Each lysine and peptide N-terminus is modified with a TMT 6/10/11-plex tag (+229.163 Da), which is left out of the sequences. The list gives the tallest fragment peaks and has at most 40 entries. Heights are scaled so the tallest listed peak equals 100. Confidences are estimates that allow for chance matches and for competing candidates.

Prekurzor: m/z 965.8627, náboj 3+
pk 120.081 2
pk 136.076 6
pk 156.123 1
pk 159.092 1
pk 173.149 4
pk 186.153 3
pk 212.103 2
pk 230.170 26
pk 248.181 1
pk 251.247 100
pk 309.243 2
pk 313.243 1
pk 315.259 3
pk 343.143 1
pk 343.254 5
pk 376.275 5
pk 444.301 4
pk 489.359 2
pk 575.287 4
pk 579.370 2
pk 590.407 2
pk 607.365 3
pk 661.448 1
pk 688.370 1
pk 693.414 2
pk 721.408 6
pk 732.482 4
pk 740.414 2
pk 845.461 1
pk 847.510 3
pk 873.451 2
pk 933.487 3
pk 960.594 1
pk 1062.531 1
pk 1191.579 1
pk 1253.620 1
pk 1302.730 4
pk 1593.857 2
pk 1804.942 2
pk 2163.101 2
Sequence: LTYNPDESSKPNMIDAATLK
Confidence in the match: 99%
Also possible: none found
Modified residues: only the fixed ones | Intensity explained: 41% | Bond coverage: 15 of 19 | Protein: Fibrinogen gamma chain (FGG, P02679) | Observed mass: 2894.566 Da | Peptide ends: one end was not made by the enzyme
Annotation: 136.076 is Imm-Y; 230.170 is cleaved tag; 315.259 is a(1); 343.143 is int PNM; 343.254 is b(1); 376.275 is y(1); 444.301 is b(2); 489.359 is y(2); 579.370 is a(3); 590.407 is y(3); 607.365 is b(3); 661.448 is y(4); 693.414 is a(4); 721.408 is b(4); 732.482 is y(5); 847.510 is y(6); 873.451 is int PDESSK; 933.487 is b(6); 960.594 is y(7); 1062.531 is b(7); 1302.730 is y(10); 1593.857 is b(10); 1804.942 is b(12)

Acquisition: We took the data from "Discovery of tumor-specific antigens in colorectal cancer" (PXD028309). The sample under study is from Homo sapiens. Conditions of this sample: material: colon tissue (tumor and matched normal adjacent tissue); clinical group: colorectal cancer patient; extract: MHC class I immunoprecipitation (W6/32); tmt channels: normal adjacent tissue (126) and tumor (127N). Proteins were subjected to digestion with trypsin. Acquired on Orbitrap Exploris 480.